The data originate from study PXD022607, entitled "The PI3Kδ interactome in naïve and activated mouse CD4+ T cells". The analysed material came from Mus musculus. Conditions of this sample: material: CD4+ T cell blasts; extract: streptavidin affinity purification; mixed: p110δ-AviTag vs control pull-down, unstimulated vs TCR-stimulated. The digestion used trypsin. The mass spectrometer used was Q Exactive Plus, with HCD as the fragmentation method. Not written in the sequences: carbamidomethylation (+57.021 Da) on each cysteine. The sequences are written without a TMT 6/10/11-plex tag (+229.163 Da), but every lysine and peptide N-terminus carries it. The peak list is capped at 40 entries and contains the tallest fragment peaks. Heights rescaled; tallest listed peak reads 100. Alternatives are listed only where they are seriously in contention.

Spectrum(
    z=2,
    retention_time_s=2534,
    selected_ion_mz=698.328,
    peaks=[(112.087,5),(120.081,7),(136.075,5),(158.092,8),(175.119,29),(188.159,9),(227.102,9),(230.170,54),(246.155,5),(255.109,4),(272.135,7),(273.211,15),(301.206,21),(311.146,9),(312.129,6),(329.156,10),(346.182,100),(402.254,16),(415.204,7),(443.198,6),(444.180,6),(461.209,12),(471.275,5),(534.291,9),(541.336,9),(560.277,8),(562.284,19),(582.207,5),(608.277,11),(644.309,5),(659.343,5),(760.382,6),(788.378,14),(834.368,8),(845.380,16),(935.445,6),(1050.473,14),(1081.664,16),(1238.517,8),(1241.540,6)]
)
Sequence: ATCPEFN[Deamidated]GNR, 99%
Mods: deamidation on N7
Chemical formula: C55[13C]4H91N16[15N]O20S
Calculated monoisotopic mass: 1394.6452 Da
Bond coverage: 7 of 9
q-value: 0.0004
Residues the ladder does not order: P4-E5, G8-N9
Annotated peaks: 112.09 R-NH3 immonium; 120.08 F immonium; 158.09 y1-NH3; 175.12 y1; 227.10 int. PE; 230.17 whole tag; 272.14 y2-NH3; 273.21 a1; 301.21 b1; 329.16 y3-NH3; 346.18 y3; 402.25 b2; 443.20 y4-H2O; 444.18 y4-NH3; 461.21 y4; 534.29 a3; 562.28 b3; 608.28 y5; 760.38 a5; 788.38 b5; 834.37 y7; 935.45 b6; 1050.47 b7